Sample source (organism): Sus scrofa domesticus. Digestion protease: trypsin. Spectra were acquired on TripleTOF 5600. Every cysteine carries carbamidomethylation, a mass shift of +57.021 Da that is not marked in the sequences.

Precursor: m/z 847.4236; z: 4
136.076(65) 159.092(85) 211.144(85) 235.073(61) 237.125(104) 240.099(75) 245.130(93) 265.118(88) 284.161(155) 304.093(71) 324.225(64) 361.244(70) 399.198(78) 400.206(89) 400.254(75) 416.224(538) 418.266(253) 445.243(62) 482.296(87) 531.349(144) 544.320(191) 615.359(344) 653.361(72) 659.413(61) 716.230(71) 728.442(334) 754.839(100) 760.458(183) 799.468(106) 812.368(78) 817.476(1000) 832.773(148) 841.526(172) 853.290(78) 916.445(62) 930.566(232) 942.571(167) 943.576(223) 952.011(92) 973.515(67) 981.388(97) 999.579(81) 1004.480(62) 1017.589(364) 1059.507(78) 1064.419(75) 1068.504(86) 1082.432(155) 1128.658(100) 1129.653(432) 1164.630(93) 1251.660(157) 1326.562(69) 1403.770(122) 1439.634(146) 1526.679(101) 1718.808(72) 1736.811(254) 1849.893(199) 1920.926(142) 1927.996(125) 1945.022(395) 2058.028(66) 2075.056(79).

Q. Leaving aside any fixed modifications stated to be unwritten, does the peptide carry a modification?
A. Yes - cyclisation to pyroglutamate on the N-terminus and oxidation on M21.

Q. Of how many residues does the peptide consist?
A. The peptide has 31 residues.

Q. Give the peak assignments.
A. 361.244 is y3 +TLK, 418.266 is y4 +G, 531.349 is y5 +I, 659.413 is y6 +Q, 760.458 is y7 +T, 817.476 is y8 +G, 930.566 is y9 +I, 1017.589 is y10 +S, 1164.630 is y11 +M[Oxidation], 1251.660 is y12 +S, 240.099 is b2 +[Gln->pyro-Glu]-QQ, 716.230 is b6, 853.290 is b7 +H, 981.388 is b8 +K, 1082.432 is b9 +T, 1326.562 is b11 +PF, 1439.634 is b12 +I, 1526.679 is b13 +S, 812.368 is b14++ +P, 1736.811 is b15 +L, 1849.893 is b16 +L, 1920.926 is b17 +A, 1004.480 is b18++ +S, 1068.504 is b19++ +Q, 400.254 is y4-H2O, 799.468 is y8-H2O, 999.579 is y10-H2O, 1064.419 is b9-H2O, 754.839 is b13-H2O++, 1718.808 is b15-H2O, 916.445 is b16-H2O++, 1059.507 is b19-H2O++, 211.144 is int PL, 235.073 is int SM[Oxidation], 245.130 is int PF, 445.243 is int PFIS, 482.296 is int PLLAS

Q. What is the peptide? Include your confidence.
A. [Gln->pyro-Glu]-QQCDNSHKTPFISPLLASQSM[Oxidation]SIGTQIGTLK, 99%

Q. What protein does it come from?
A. Acrosin-binding protein (ACRBP, Q29016), residues 390 to 420 (not unique: other genes encoding it, 1).